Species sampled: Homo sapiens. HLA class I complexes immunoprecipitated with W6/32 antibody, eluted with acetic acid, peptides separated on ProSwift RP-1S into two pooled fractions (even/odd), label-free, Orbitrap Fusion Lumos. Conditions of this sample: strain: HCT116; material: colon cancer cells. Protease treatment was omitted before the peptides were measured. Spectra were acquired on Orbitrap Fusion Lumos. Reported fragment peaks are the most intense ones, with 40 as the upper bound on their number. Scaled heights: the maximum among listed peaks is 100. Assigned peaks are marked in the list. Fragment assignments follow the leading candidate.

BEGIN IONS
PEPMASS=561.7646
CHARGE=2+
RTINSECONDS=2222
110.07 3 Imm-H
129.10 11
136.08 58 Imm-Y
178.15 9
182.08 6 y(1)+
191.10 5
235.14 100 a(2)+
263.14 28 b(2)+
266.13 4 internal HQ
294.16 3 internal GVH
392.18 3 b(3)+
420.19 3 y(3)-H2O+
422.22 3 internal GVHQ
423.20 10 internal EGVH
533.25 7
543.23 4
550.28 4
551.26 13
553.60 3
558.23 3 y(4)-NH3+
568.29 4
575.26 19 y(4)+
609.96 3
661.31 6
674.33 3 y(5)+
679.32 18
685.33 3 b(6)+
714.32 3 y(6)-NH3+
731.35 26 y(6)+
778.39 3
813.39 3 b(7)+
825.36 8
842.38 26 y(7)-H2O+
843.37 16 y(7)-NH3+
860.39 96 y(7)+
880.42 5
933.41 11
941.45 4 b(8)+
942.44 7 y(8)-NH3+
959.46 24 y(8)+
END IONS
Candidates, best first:
1) YVEGVHQQY: 0.99
Mods: none
Matched intensity: 80%
Cleavages seen: 8 of 8
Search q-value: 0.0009
Organism: Homo sapiens
Precursor neutral mass: 1121.515 Da